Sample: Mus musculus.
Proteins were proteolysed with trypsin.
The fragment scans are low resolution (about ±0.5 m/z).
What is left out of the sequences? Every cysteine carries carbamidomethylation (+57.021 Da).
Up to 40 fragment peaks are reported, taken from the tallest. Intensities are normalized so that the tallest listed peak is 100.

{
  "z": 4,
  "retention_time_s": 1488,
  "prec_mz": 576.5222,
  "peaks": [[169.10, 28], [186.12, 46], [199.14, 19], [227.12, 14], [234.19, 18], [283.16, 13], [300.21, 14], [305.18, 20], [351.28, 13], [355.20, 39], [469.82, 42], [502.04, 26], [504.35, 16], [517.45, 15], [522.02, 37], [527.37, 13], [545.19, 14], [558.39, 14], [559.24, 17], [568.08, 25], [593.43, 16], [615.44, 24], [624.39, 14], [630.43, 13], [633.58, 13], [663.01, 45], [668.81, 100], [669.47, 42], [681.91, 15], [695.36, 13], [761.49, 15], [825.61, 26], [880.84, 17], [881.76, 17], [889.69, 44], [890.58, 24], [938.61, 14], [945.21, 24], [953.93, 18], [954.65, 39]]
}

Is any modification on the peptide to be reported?
None to report.

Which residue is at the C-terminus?
Lysine [K].

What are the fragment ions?
668.81 -> y17(3+) | 186.12 -> b2 | 889.69 -> y15(2+) | 169.10 -> b2-17 | 825.61 -> y14(2+) | 305.18 -> y3 | 234.19 -> y2 | 953.93 -> y16(2+) | 504.35 -> y5 | 593.43 -> y15(3+) | 761.49 -> y7 | 300.21 -> b3 | 283.16 -> b3-17

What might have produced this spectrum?
ANNPEQNRLSECEEQAKASK [99%]

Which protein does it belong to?
Staphylococcal nuclease domain-containing protein 1 (Snd1, Q78PY7), residues 141 to 160.

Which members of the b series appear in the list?
b2 and b3.

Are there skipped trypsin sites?
2 found, after R8 and K17.

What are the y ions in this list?
y2, y3, y5, y7, y14, y15, y16 and y17.